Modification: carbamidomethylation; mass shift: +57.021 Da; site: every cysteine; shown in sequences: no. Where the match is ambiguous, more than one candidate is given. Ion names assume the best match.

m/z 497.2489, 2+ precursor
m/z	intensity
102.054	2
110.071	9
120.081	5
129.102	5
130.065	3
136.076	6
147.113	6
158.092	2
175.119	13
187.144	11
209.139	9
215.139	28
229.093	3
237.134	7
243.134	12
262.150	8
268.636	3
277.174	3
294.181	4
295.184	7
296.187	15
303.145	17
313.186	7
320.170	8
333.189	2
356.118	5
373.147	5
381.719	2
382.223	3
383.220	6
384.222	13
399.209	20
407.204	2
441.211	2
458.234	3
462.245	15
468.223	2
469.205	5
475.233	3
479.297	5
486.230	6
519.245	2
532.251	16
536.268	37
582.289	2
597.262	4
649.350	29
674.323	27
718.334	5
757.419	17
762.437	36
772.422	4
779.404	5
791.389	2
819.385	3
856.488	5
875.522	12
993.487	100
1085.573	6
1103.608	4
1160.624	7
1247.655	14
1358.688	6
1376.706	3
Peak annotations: 175.119 is y_1, 462.245 is y_3, 674.323 is y_5, 320.170 is b_2, 532.251 is b_4, 718.334 is b_5, 819.385 is b_6, 158.092 is y_1-NH3, 407.204 is y_6-NH3^2+, 303.145 is b_2-NH3, 399.209 is b_3-H2O, 993.487 is parent, 136.076 is immonium Y
Likeliest peptide: YRPDWTR
Chance of being right: 0.85
Chemical formula: C45H64N14O12; Monoisotopic mass: 992.4828 Da; Explained intensity: 37%

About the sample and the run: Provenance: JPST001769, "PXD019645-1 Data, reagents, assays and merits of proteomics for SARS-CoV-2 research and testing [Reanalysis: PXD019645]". Digestion was done with trypsin. Instrument | Orbitrap Fusion Lumos.